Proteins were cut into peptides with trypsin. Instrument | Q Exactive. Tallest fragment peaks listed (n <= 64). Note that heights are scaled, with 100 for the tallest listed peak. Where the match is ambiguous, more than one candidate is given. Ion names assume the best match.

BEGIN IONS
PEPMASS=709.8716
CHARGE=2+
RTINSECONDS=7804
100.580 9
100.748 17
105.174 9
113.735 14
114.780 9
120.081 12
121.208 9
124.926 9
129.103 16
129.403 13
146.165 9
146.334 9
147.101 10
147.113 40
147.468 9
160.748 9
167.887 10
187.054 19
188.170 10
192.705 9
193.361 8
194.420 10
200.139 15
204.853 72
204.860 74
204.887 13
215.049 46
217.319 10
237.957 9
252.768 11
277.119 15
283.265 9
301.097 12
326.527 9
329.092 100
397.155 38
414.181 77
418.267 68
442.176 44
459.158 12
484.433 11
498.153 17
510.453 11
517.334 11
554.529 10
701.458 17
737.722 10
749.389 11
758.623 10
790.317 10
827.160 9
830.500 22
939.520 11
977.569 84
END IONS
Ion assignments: 120.081 = immonium F | 129.103 = y1-H2O | 147.113 = y1 | 187.054 = a2 | 215.049 = b2 | 277.119 = int(FE) | 301.097 = a3 | 329.092 = b3 | 414.181 = a4 | 418.267 = y4 | 442.176 = b4 | 517.334 = y5 | 701.458 = y7 | 830.500 = y8 | 977.569 = y9
Peptide matches:
  C(+39.99)ANIFEALVGTLK	75%
Measured neutral mass: 1417.729 Da